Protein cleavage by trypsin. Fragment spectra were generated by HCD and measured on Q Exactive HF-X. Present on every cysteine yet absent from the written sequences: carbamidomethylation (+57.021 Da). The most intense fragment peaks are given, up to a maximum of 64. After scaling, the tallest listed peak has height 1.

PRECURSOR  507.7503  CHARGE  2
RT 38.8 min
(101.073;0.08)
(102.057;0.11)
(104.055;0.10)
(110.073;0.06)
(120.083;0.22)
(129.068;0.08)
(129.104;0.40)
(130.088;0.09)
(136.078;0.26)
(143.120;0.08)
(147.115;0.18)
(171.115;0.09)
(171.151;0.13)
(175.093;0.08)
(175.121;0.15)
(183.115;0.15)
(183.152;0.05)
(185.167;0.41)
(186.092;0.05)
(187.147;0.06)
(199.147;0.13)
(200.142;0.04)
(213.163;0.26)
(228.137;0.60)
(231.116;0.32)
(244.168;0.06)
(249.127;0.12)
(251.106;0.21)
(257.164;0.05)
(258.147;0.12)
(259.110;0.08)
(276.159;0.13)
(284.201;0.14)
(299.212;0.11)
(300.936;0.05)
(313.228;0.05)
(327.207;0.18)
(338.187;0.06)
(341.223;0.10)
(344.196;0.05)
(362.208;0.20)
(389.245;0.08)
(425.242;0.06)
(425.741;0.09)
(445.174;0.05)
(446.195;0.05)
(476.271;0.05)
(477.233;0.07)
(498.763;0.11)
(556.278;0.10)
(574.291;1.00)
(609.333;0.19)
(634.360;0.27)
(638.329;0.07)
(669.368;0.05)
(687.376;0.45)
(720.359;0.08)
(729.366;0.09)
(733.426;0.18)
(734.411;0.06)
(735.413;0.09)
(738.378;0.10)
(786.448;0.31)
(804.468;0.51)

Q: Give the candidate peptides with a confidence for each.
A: EFEGYIEK [99%]

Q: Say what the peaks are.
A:
ion	m/z
a1	102.057
Imm-F	120.083
y1-H2O	129.104
y1-NH3	130.088
Imm-Y	136.078
y1	147.115
a2	249.127
y2-H2O	258.147
b2-H2O	259.110
y2	276.159
y3	389.245
b4-H2O	445.174
y5	609.333
y6-H2O	720.359
y6	738.378

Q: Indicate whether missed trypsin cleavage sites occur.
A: No missed cleavages.

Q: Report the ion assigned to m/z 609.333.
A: The ion y5 accounts for m/z 609.333: the last 5 residues (GYIEK), charge 1+.

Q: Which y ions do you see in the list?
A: y1, y2, y3, y5 and y6.

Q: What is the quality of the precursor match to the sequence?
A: Compared with the calculated m/z (507.7426), the error amounts to +15.2 ppm.